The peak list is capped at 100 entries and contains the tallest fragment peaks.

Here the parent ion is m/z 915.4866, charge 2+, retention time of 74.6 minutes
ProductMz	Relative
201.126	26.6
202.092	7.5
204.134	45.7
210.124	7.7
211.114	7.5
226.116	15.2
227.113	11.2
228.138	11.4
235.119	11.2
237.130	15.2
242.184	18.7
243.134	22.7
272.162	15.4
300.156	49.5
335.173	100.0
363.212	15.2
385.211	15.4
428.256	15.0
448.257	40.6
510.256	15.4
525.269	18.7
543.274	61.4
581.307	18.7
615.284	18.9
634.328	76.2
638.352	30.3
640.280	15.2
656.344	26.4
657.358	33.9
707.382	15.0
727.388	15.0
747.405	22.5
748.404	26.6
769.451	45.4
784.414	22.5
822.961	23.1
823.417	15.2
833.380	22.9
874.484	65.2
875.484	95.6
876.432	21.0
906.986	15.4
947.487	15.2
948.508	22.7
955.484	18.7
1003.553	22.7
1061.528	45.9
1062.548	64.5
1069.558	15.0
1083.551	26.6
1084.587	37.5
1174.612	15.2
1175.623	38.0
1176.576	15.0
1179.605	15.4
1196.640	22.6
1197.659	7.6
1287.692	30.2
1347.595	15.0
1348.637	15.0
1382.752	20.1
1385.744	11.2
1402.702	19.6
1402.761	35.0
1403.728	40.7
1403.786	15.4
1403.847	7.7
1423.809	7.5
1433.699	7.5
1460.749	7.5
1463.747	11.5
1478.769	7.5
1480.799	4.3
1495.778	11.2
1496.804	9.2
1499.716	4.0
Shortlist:
1) GELKDLLNAELGEIMGK - 99%
Formula: C79H136N20O27S | Error: -1.0 ppm | Neutral mass: 1828.959 Da
Matched peaks: 335.17 is y3, 634.33 is y6, 543.27 is b5, 300.16 is b3, 1061.53 is y10, 204.13 is y2, 769.45 is b7, 448.26 is y4, 638.35 is b6-H2O, 1287.69 is y12, 1083.55 is b10, 748.40 is b14++, 243.13 is int(EL), 1196.64 is b11, 747.41 is y7, 876.43 is y8, 1402.70 is y13, 242.18 is int(LK), 525.27 is b5-H2O, 272.16 is a3, 906.99 is prec-NH3++, 1179.61 is b11-NH3, 947.49 is y9, 1174.61 is y11, 428.26 is b4, 1495.78 is b14, 1478.77 is b14-NH3

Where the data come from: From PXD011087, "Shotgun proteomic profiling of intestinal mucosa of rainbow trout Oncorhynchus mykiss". This sample is of Oncorhynchus mykiss origin. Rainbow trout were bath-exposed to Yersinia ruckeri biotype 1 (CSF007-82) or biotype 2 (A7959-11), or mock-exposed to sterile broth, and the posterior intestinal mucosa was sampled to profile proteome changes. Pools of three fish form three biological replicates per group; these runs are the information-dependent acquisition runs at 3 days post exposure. Conditions of this sample: material: posterior intestinal mucosa; treatment: Yersinia ruckeri biotype 1 (CSF007-82) bath exposure; time: 3 days post exposure; extract: FASP tryptic digest. Digested with trypsin. Instrument for these spectra: TripleTOF 5600.